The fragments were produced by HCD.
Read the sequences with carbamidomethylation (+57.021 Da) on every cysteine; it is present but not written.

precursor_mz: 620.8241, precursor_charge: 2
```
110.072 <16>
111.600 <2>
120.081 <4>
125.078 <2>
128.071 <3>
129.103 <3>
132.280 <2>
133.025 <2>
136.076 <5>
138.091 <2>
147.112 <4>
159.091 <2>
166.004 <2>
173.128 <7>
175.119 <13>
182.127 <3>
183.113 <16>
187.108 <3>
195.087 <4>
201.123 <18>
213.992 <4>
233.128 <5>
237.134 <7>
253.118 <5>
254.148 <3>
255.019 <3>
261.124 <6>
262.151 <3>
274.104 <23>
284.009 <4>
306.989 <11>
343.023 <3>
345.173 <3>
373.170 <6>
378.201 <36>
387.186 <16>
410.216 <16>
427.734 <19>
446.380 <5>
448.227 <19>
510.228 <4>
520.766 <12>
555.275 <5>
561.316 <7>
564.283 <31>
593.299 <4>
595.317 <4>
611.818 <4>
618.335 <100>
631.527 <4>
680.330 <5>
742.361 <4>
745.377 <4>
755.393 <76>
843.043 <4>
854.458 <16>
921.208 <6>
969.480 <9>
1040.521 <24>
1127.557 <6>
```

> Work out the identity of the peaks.
175.12: y1; 262.15: y2; 448.23: y3; 561.32: y4; 618.34: y5; 755.39: y6; 378.20: y6 2+; 854.46: y7; 427.73: y7 2+; 969.48: y8; 1040.52: y9; 520.77: y9 2+; 1127.56: y10; 564.28: y10 2+; 201.12: b2; 387.19: b4; 680.33: b7; 555.28: y10-H2O 2+; 183.11: b2-H2O; 254.15: b3-H2O; 173.13: a2; 611.82: parent-H2O 2+; 195.09: internal HG; 237.13: internal VH; 274.10: internal SAD; 373.17: internal SADV; 110.07: imm(H); 159.09: imm(W)

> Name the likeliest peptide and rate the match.
ISADVHGIWSR [99%]

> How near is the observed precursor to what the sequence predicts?
Taking 620.8253 as the calculated m/z, the error equals -1.9 ppm.